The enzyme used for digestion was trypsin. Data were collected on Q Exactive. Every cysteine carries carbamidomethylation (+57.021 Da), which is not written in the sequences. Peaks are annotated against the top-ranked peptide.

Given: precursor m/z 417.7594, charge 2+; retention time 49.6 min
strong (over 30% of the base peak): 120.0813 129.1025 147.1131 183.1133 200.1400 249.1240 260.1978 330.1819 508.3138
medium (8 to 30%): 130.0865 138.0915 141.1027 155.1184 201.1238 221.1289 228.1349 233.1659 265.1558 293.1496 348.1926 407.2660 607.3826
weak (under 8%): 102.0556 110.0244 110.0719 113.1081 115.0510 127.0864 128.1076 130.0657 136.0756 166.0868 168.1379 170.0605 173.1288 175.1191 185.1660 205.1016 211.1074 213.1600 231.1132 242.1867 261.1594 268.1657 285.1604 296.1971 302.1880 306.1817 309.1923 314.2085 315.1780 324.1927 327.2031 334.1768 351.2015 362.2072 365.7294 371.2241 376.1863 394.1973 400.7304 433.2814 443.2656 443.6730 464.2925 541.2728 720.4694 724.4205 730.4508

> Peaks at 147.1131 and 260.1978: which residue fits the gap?
The gap amounts to 113.0847; the matching residue is leucine or isoleucine (L/I) at residue mass 113.0841.

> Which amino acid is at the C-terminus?
Lysine [K].

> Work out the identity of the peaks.
- 200.1400: a2
- 120.0813: F immonium
- 183.1133: int(VT-H2O)
- 508.3138: y4
- 260.1978: y2
- 147.1131: y1
- 330.1819: int(VTF-H2O)
- 129.1025: y1-H2O
- 249.1240: int(TF)
- 407.2660: y3
- 607.3826: y5
- 130.0865: y1-NH3
- 221.1289: int(TF-CO)
- 228.1349: b2
- 233.1659: int(FL-CO)
- 348.1926: int(VTF)
- 201.1238: int(VT)
- 185.1660: int(LV-CO)
- 242.1867: y2-H2O
- 296.1971: int(LVT-H2O)
- 261.1594: int(FL)
- 173.1288: int(VT-CO)
- 327.2031: b3
- 213.1600: int(LV)
- 362.2072: int(TFL)
- 211.1074: b2-NH3
- 720.4694: y6
- 314.2085: int(LVT)
- 309.1923: b3-H2O
- 231.1132: int(TF-H2O)

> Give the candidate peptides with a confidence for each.
NLVTFLK
Estimated confidence: 99%

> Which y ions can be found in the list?
y1, y2, y3, y4, y5 and y6.